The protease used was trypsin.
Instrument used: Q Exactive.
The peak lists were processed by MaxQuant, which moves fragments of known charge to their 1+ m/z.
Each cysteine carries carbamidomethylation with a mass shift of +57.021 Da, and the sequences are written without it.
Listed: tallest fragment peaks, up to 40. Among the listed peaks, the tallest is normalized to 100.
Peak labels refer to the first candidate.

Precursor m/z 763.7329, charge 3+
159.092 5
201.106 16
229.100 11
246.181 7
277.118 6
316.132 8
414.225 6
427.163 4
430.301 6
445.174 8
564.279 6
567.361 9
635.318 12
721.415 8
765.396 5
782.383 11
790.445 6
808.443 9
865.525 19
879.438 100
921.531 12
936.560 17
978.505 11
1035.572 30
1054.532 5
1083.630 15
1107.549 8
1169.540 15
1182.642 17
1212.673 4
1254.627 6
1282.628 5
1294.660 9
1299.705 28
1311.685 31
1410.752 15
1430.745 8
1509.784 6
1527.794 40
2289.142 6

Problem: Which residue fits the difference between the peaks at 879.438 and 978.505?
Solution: The match is valine (V): gap 99.067, residue mass 99.068.

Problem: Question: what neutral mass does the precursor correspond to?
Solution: Mass (neutral) 2288.177 Da, computed as (m/z − 1.00728) × 3.

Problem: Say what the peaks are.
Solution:
564.28,y_5
635.32,y_6 +A
782.38,y_7 +F
879.44,y_8 +P
978.51,y_9 +V
1107.55,y_10 +E
1254.63,y_11 +F
414.23,b_3 +WAR
721.42,b_6 +PPI
808.44,b_7 +S
921.53,b_8 +L
1035.57,b_9 +N
1182.64,b_10 +F
1311.69,b_11 +E
1410.75,b_12 +V
1294.66,b_11-NH3
277.12,FE internal
159.09,imm. W

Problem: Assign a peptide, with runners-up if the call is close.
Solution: WARPPISLNFEVPFACSGLK
P(correct): 0.99
Alternative assignments: none

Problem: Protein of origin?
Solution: MHD domain-containing protein (NEMVEDRAFT_v1g102934, A7S370), residues 375 to 394.

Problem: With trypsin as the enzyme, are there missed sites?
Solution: Zero.

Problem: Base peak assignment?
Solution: That's y_8 at m/z 879.438, in other words the last 8 residues (PFACSGLK), charge 1+.